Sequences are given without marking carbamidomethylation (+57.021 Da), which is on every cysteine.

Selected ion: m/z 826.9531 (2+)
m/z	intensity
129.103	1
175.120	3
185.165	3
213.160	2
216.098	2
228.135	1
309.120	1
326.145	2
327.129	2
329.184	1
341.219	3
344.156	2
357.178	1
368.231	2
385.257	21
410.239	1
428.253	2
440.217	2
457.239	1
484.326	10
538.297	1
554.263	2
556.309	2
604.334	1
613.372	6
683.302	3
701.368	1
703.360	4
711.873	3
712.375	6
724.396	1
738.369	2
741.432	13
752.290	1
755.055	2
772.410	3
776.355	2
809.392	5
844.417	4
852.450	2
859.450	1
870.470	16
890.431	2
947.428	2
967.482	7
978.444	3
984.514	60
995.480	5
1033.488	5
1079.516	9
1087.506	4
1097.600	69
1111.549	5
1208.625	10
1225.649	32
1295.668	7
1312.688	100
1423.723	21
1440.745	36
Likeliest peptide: LVQSQLNEQEVPLR (very high)
Molecular formula: C71H121N21O24; Calculated mass: 1651.8893 Da; Precursor mass error: +1.4 ppm; Bonds covered: 11 of 13
Labelled peaks:
1312.69 → y11
1097.60 → y9
984.51 → y8
1440.75 → y12
1225.65 → y10
1423.72 → y12-NH3
385.26 → y3
870.47 → y7
741.43 → y6
1208.63 → y10-NH3
484.33 → y4
1295.67 → y11-NH3
967.48 → y8-NH3
613.37 → y5
711.87 → y12-H2O^2
341.22 → b3
185.17 → a2
175.12 → y1
368.23 → y3-NH3
213.16 → b2
326.15 → int QSQ-H2O
556.31 → b5
344.16 → int QSQ
428.25 → b4
216.10 → int QS
457.24 → int QSQL
329.18 → int SQL
724.40 → y6-NH3
410.24 → b4-H2O
228.14 → int VQ
538.30 → b5-H2O
357.18 → int LNE

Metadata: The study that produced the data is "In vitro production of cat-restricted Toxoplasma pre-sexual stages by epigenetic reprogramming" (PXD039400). Species in the dataset: Homo sapiens and Toxoplasma gondii RH. Recorded for this sample: strain: RH AP2XII-1 mAID / AP2XI-2 mAID; material: infected human foreskin fibroblast cells; genotype: AP2XII-1 and AP2XI-2 conditional double knockdown (auxin-inducible degron); treatment: indole-3-acetic acid (AP2 depletion); time: 48 h; medium: DMEM with 10% fetal bovine serum. Enzyme: trypsin. Data acquired on Q Exactive HF.